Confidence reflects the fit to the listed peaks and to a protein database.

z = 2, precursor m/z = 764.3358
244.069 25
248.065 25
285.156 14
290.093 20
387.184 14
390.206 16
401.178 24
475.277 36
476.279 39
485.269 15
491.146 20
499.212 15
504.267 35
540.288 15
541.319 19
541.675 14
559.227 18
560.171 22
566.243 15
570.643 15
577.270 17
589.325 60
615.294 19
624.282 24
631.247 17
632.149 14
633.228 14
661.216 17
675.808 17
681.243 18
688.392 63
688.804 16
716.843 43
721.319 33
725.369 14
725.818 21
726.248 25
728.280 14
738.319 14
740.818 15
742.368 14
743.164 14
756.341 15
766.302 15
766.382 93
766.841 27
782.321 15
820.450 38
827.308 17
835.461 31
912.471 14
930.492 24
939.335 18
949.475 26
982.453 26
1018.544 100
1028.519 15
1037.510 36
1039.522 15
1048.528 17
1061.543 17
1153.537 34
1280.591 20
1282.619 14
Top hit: SC[Carbamidomethyl]QDSDFVNSQIK (prob. 75%); or something unlisted (prob. 25%)
Peak labels:
244.069 25 ?
248.065 25 b2
285.156 14 ?
290.093 20 ?
387.184 14 ?
390.206 16 ?
401.178 24 ?
475.277 36 y4
476.279 39 ?
485.269 15 ?
491.146 20 b4
499.212 15 ?
504.267 35 ?
540.288 15 ?
541.319 19 ?
541.675 14 ?
559.227 18 ?
560.171 22 b5-18
566.243 15 ?
570.643 15 ?
577.270 17 ?
589.325 60 y5
615.294 19 ?
624.282 24 ?
631.247 17 ?
632.149 14 ?
633.228 14 ?
661.216 17 ?
675.808 17 ?
681.243 18 ?
688.392 63 y6
688.804 16 ?
716.843 43 ?
721.319 33 ?
725.369 14 ?
725.818 21 ?
726.248 25 ?
728.280 14 ?
738.319 14 ?
740.818 15 ?
742.368 14 ?
743.164 14 ?
756.341 15 ?
766.302 15 ?
766.382 93 ?
766.841 27 ?
782.321 15 ?
820.450 38 ?
827.308 17 ?
835.461 31 y7
912.471 14 ?
930.492 24 ?
939.335 18 b8
949.475 26 ?
982.453 26 ?
1018.544 100 ?
1028.519 15 ?
1037.510 36 y9
1039.522 15 ?
1048.528 17 ?
1061.543 17 ?
1153.537 34 ?
1280.591 20 y11
1282.619 14 ?

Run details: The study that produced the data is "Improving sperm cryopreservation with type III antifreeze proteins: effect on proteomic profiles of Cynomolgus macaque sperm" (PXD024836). Conditions of this sample: organism: Macaca fascicularis; material: sperm. The peptides come from proteins digested with trypsin. Measured on timsTOF Pro.